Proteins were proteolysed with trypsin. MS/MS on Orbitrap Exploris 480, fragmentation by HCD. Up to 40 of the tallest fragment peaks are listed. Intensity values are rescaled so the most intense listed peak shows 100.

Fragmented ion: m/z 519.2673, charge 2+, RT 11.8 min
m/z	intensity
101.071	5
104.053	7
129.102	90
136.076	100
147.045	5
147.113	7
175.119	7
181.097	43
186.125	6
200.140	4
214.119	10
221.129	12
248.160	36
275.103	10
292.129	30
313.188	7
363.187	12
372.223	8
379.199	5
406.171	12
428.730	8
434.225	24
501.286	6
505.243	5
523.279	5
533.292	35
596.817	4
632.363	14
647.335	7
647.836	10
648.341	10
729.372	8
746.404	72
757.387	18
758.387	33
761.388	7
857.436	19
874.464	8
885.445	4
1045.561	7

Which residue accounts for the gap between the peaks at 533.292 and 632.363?
Difference 99.071, in line with valine (V) (residue mass 99.068).

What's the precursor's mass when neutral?
1036.520 Da = 2 × (m/z − 1.00728).

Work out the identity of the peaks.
[(147.113, "y1"), (248.160, "y2"), (363.187, "y3"), (434.225, "y4"), (533.292, "y5"), (632.363, "y6"), (746.404, "y7"), (874.464, "y8"), (292.129, "b2"), (406.171, "b3"), (505.243, "b4"), (129.102, "y1-H2O"), (729.372, "y7-NH3"), (857.436, "y8-NH3"), (428.730, "y8-H2O(2+)"), (275.103, "b2-NH3"), (186.125, "internal-NV-CO"), (214.119, "internal-NV"), (313.188, "internal-NVV"), (101.071, "imm. Q"), (136.076, "imm. Y")]

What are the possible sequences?
YQNVVADTK 0.99

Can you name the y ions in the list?
y1, y2, y3, y4, y5, y6, y7 and y8.